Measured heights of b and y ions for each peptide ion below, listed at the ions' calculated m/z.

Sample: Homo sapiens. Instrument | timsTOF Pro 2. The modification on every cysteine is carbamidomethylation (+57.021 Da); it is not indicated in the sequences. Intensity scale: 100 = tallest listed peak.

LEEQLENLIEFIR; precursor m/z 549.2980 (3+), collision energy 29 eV
435.271 20 y3
500.235 51 b4
564.314 100 y4
613.319 39 b5
677.398 35 y5
856.405 40 b7
904.525 42 y7
969.489 14 b8

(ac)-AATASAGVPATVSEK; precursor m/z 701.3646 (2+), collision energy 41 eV
286.140 28 b3
357.177 31 b4
363.187 45 y3
444.209 40 b5
462.256 37 y4
563.304 31 y5
572.267 23 b7
731.393 100 y7
887.483 13 y9
958.520 26 y10
1045.552 35 y11
1116.589 26 y12

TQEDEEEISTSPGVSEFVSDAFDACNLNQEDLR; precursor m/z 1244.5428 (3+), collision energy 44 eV
403.230 100 y3
532.273 59 y4
660.331 29 y5
732.268 50 b6
774.374 54 y6
783.354 35 y13²⁺
861.311 42 b7
884.384 44 y15²⁺
887.458 33 y7
933.918 30 y16²⁺
974.395 55 b8
1007.452 55 y17²⁺
1061.427 29 b9
1071.974 44 y18²⁺
1115.490 64 y19²⁺
1161.532 28 y9
1162.475 29 b10
1232.569 32 y10
1242.061 59 y22²⁺
1249.507 36 b11
1285.577 83 y23²⁺
1347.596 24 y11
1379.617 33 y25²⁺
1403.581 21 b13
1500.680 20 y27²⁺
1502.649 11 b14

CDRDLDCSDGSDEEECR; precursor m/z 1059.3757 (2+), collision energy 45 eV
335.150 100 y2
432.166 60 b3
722.277 69 y5
775.304 60 b6
981.358 47 y8
1137.394 91 b9

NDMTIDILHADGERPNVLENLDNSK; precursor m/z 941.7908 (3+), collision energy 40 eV
348.188 15 y3
361.118 58 b3
462.165 64 b4
690.276 55 b6
819.384 43 y7
850.416 100 y15²⁺
954.464 44 y17²⁺
1053.503 36 b9
1067.515 24 b19²⁺
1067.548 59 y19²⁺
1232.127 84 y22²⁺
1239.567 15 b11
1297.648 15 y23²⁺
1584.798 20 y14

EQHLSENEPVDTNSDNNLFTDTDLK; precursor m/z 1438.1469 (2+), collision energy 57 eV
476.271 100 y4
595.283 85 b5
692.346 49 y6
724.326 62 b6
839.415 55 y7
967.412 21 b8

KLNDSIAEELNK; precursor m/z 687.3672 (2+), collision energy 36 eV
374.240 42 y3
471.256 32 b4
503.282 31 y4
558.288 45 b5
632.325 44 y5
671.372 8 b6
703.362 45 y6
871.452 57 b8
903.478 36 y8
1000.495 40 b9
1018.505 46 y9
1113.579 46 b10
1132.548 27 y10
1245.632 100 y11

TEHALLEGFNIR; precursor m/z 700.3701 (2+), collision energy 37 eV
368.156 31 b3
439.194 100 b4
606.336 61 y5
665.362 30 b6
735.378 67 y6
848.462 96 y7
961.547 70 y8
1032.584 82 y9

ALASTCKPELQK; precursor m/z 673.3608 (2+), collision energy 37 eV
185.128 52 b2
256.166 64 b3
388.255 40 y3
444.245 29 b5
517.298 61 y4
604.276 38 b6
614.351 74 y5
732.371 33 b7
742.446 100 y6
902.476 33 y7
958.466 17 b9
1003.524 79 y8
1071.550 8 b10
1090.556 43 y9
1161.593 59 y10
1274.677 12 y11

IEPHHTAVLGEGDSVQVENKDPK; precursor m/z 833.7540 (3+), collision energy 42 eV
358.180 53 b6²⁺
477.246 53 b4
592.807 69 b11²⁺
601.330 46 y5
629.817 56 y11²⁺
658.328 100 y12²⁺
730.373 38 y6
751.360 48 y14²⁺
771.881 51 b15²⁺
786.389 56 b7
807.902 51 y15²⁺
829.441 39 y7
835.910 51 b16²⁺
857.436 69 y16²⁺
885.444 45 b17²⁺
885.458 47 b8
892.955 44 y17²⁺
943.479 50 y18²⁺
957.500 38 y8
1012.008 84 y19²⁺
1055.563 44 b10
1056.568 20 y9
1080.538 46 y20²⁺
1128.548 57 b21²⁺
1129.064 55 y21²⁺
1143.600 20 y10
1241.627 46 b12
1315.649 28 y12
1444.691 32 y13
1501.713 38 y14

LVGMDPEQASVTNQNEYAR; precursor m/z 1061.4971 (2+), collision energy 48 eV
409.219 63 y3
516.249 38 b5
652.305 100 y5
870.403 36 b8
894.406 85 y7
941.440 53 b9
995.454 70 y8
1028.472 73 b10
1127.540 43 b11
1181.555 28 y10
1252.592 46 y11
1380.650 39 y12

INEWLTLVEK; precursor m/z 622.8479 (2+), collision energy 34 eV
228.134 6 b2
276.155 12 y2
357.177 9 b3
375.224 25 y3
488.308 27 y4
543.256 69 b4
589.356 91 y5
656.340 20 b5
702.440 100 y6
870.472 31 b7
888.519 57 y7
1017.562 39 y8
1131.604 26 y9

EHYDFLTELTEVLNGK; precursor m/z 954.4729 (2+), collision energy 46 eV
267.109 76 b2
318.177 67 y3
430.172 85 b3
431.261 66 y4
530.330 26 y5
545.199 100 b4
659.372 29 y6
692.267 46 b5
760.420 33 y7
805.352 59 b6
873.504 85 y8
906.399 83 b7
1002.547 82 y9
1103.594 43 y10
1148.526 36 b9
1216.678 41 y11
1363.747 56 y12
1641.837 37 y14

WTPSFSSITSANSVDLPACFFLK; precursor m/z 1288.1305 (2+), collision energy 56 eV
714.364 45 y5
882.454 100 y7
906.436 55 b8
995.538 71 y8
1007.483 31 b9
1110.565 24 y9
1410.709 60 y12